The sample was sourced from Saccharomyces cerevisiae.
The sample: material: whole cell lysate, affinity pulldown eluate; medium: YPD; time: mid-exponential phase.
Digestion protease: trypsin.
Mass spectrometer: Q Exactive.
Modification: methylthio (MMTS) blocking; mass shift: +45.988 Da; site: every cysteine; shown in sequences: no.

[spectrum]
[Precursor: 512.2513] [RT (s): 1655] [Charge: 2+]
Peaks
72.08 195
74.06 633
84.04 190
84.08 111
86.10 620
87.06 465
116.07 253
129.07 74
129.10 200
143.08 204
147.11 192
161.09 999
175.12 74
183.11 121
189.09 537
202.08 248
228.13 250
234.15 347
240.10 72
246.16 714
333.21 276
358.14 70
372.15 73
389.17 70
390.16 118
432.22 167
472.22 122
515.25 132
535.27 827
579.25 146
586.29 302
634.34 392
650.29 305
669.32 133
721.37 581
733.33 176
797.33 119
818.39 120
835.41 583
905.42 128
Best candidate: TSNSVSDVSK (confident, 99%)
Modifications: none
Formula: C40H70N12O19
Cleavages seen: 7 of 9
Protein match: Tricalbin-3 (TCB3, Q03640)
Position in protein: 64-73
Taxon: Saccharomyces cerevisiae
Precursor neutral mass: 1022.488 Da
Peak assignments: {"a2": 161.09, "y5": 535.27, "a1": 74.06, "y8": 835.41, "y7": 721.37, "b2": 189.09, "imm N": 87.06, "y6": 634.34, "y2": 234.15, "y3": 333.21, "SN internal": 202.08, "y1-H2O": 129.10, "imm V": 72.08, "y1": 147.11, "y9-NH3": 905.42, "y8-NH3": 818.39, "b4": 390.16, "imm K-NH3": 84.08, "b4-H2O": 372.15, "SVSD internal": 389.17}